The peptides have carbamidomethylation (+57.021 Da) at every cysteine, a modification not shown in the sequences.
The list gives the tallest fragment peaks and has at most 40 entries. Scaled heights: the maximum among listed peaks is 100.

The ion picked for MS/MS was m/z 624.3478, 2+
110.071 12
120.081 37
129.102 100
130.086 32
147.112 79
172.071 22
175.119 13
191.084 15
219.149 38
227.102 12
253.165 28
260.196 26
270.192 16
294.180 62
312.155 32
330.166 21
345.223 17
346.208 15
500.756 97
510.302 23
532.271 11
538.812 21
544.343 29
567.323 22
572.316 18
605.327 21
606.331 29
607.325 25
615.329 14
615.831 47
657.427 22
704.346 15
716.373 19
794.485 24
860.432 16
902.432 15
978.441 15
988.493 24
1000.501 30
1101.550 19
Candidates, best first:
1. NGGPQHLGVQLK - 99%
Mods: none; Formula: C54H90N18O16; Monoisotopic mass: 1246.6782 Da; Matched intensity: 45%; Bonds covered: 9 of 11; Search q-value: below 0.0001; Protein match: Fumarylacetoacetase-like C-terminal domain-containing protein (A0A7M7LK11); Location: 48-59; Neutral mass: 1246.681 Da
Ions assigned:
129.102,y1-H2O
147.112,y1
615.831,p-NH3(2+)
130.086,y1-NH3
544.343,y5
260.196,y2
794.485,y7
988.493,b10
510.302,y9(2+)
172.071,b2
657.427,y6
567.323,y11(2+)
538.812,y10(2+)
860.432,b9
704.346,b7
110.071,imm. H

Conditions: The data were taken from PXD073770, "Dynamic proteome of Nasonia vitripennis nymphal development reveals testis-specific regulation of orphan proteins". Organism(s): Nasonia vitripennis. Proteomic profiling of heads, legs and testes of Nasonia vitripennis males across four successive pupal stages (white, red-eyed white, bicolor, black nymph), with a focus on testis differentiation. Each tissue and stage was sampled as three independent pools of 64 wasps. The peptides result from digestion with trypsin. Note that the instrument was Q Exactive HF.